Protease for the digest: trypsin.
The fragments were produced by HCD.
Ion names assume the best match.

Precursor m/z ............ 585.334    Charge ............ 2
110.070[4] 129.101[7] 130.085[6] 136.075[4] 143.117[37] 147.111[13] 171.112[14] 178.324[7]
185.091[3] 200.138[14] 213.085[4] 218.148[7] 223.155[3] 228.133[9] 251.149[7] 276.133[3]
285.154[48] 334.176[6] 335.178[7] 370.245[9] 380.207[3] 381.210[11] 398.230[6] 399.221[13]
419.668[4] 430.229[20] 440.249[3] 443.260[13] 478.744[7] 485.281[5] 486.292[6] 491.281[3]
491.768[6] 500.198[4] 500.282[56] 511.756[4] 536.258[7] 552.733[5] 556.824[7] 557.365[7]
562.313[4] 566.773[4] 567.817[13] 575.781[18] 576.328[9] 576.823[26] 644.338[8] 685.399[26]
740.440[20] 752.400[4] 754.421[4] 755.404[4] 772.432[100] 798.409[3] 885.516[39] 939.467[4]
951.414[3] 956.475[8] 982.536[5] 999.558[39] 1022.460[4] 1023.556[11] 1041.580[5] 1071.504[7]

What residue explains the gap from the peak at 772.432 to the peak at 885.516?
The difference is 113.084, which corresponds to leucine or isoleucine (L/I), residue mass 113.084.

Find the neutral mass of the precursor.
Take the m/z, subtract 1.00728, multiply what remains by 2, and you get 1168.653 Da.

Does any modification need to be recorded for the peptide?
The answer is no.

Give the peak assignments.
mz,ion
129.101,y_1-H2O
130.085,y_1-NH3
143.117,a_2
147.111,y_1
171.112,b_2
200.138,LN-CO internal
228.133,LN internal
285.154,b_3
381.210,b_4-NH3
430.229,y_4
443.260,y_8++
491.281,y_9-H2O++
491.768,y_9-NH3++
500.282,y_9++
556.824,y_10++
576.328,precursor-H2O++
576.823,precursor-NH3++
685.399,y_6
740.440,b_7
754.421,y_7-H2O
755.404,y_7-NH3
772.432,y_7
885.516,y_8
982.536,y_9-NH3
999.558,y_9
1023.556,b_10

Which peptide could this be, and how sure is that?
GLNLSVRPGEK
Confidence: 0.99

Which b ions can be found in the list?
b2, b3, b7 and b10.

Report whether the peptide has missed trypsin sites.
There are none.

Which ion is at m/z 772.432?
It is y_7 at m/z 772.432: the last 7 residues (SVRPGEK), charge 1+.